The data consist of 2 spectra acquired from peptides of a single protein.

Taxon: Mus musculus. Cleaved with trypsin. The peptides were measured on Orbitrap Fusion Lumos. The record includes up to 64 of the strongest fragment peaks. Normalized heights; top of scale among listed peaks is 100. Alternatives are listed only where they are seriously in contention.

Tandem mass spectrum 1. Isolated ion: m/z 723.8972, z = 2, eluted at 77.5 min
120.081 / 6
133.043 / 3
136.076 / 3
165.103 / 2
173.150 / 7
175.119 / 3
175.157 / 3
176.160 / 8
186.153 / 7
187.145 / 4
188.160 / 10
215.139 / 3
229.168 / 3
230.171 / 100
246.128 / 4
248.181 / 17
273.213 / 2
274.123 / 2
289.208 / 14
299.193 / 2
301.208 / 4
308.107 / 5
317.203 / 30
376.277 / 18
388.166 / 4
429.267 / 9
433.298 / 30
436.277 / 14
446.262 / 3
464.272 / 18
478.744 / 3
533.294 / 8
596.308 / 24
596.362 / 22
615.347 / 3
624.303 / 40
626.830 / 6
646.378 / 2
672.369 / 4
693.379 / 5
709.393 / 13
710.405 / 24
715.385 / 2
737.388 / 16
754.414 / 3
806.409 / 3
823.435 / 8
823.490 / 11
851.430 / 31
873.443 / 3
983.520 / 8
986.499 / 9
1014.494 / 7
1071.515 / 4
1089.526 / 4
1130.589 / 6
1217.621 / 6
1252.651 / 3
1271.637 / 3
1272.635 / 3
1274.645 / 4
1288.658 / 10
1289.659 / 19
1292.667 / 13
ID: [TMT6plex]-SFC[Carbamidomethyl]LNYGK[TMT6plex] (99%)
Assignments: {"imm(F)": 120.08, "imm(C(cam))": 133.04, "imm(Y)": 136.08, "whole tag": 230.17, "internal C[Carbamidomethyl]L-CO": 246.13, "internal C[Carbamidomethyl]L": 274.12, "a_1": 289.21, "internal FC[Carbamidomethyl]": 308.11, "b_1": 317.20, "y_1": 376.28, "internal C[Carbamidomethyl]LN": 388.17, "y_2": 433.30, "a_2": 436.28, "b_2-H2O": 446.26, "b_2": 464.27, "a_3": 596.31, "y_3": 596.36, "b_3": 624.30, "y_4-NH3": 693.38, "a_4": 709.39, "y_4": 710.41, "parent-NH3^2+": 715.39, "b_4": 737.39, "a_5": 823.44, "y_5": 823.49, "b_5": 851.43, "y_6": 983.52, "a_6": 986.50, "b_6": 1014.49, "b_7": 1071.52, "y_7": 1130.59}

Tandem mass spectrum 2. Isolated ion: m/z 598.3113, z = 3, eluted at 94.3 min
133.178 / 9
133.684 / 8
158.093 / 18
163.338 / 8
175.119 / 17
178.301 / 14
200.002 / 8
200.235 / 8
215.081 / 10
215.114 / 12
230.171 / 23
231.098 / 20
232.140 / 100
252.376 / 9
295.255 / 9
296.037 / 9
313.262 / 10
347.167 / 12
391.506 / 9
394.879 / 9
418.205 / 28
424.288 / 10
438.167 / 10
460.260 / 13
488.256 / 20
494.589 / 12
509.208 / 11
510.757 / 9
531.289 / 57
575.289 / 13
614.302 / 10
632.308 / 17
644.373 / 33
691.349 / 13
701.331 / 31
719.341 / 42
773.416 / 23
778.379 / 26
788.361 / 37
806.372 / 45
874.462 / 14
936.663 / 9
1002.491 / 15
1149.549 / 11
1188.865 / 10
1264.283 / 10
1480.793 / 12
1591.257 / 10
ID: [TMT6plex]-EESGSSLTEILADGR (99%)
Assignments: {"y_1-NH3": 158.09, "y_1": 175.12, "y_2-NH3": 215.11, "whole tag": 230.17, "internal TE": 231.10, "y_2": 232.14, "y_3": 347.17, "y_4": 418.21, "a_2": 460.26, "b_2": 488.26, "y_5": 531.29, "b_3": 575.29, "b_4-H2O": 614.30, "b_4": 632.31, "y_6": 644.37, "a_5": 691.35, "b_5-H2O": 701.33, "b_5": 719.34, "y_7": 773.42, "a_6": 778.38, "b_6-H2O": 788.36, "b_6": 806.37, "y_8": 874.46, "b_8-H2O": 1002.49, "b_9": 1149.55}

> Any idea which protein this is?
Erythrocyte membrane protein band 4.1 like 1 (Epb41l1, E9PV14).